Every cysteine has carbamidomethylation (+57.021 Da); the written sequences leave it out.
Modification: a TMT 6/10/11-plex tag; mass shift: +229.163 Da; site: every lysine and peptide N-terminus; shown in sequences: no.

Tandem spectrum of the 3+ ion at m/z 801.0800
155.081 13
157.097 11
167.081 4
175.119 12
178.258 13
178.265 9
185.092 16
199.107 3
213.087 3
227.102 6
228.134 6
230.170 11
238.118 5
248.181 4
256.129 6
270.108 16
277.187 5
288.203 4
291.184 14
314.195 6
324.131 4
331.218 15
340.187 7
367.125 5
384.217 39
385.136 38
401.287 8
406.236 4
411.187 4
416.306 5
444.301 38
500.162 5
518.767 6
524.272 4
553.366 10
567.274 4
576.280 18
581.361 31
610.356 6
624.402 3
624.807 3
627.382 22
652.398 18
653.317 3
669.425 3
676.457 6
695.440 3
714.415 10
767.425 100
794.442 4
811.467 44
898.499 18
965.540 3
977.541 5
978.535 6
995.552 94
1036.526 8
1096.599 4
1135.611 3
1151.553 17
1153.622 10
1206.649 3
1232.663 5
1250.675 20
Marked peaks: 175.119 = y1 +R; 288.203 = y2 +I; 401.287 = y3 +I; 627.382 = y5 +PE; 314.195 = y5++; 714.415 = y6 +S; 811.467 = y7 +P; 406.236 = y7++; 898.499 = y8 +S; 995.552 = y9 +P; 1096.599 = y10 +T; 1153.622 = y11 +G; 1250.675 = y12 +P; 331.218 = b1 +T; 444.301 = b2 +L; 581.361 = b3 +H; 291.184 = b3++; 652.398 = b4 +A; 767.425 = b5 +D; 384.217 = b5++; 1036.526 = b8 +PGD; 518.767 = b8++; 1151.553 = b9 +D; 576.280 = b9++; 624.807 = b10++ +P; 653.317 = b11++ +G; 610.356 = y5-NH3; 794.442 = y7-NH3; 977.541 = y9-H2O; 1135.611 = y11-H2O; 1232.663 = y12-H2O; 567.274 = b9-H2O++; 416.306 = a2; 553.366 = a3; 624.402 = a4; 155.081 = internal PG; 157.097 = internal PS-CO; 167.081 = internal PS-H2O; 185.092 = internal PS; 199.107 = internal TP; 213.087 = internal DP; 227.102 = internal PE; 238.118 = internal PGT-H2O; 256.129 = internal PGT; 270.108 = internal DPG; 324.131 = internal HAD; 340.187 = internal PEI; 385.136 = internal DPGD; 411.187 = internal PSPE; 524.272 = internal PSPEI; 230.170 = whole tag
Sequences that fit:
* TLHADPGDDPGTPSPSPEIIR - 99%
Formula: C101[13C]4H166N27[15N]O36; Explained intensity: 91%; Cleavages seen: 17 of 20; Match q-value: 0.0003; Order not shown by the fragments: P6-D8, P17-E18

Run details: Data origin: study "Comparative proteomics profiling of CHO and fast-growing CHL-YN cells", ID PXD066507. The sample material stems from Cricetulus griseus. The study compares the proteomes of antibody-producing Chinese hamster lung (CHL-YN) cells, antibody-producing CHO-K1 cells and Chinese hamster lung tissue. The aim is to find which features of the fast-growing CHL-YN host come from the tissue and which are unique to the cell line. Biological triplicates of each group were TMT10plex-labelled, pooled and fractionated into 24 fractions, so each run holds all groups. The sample: tmt channels: CHO-K1-IgG cells, CHL-YN-IgG cells, lung tissue (triplicates); fraction: 23. The peptides result from digestion with trypsin. The instrument was Orbitrap Fusion Lumos, and the fragmentation method was HCD.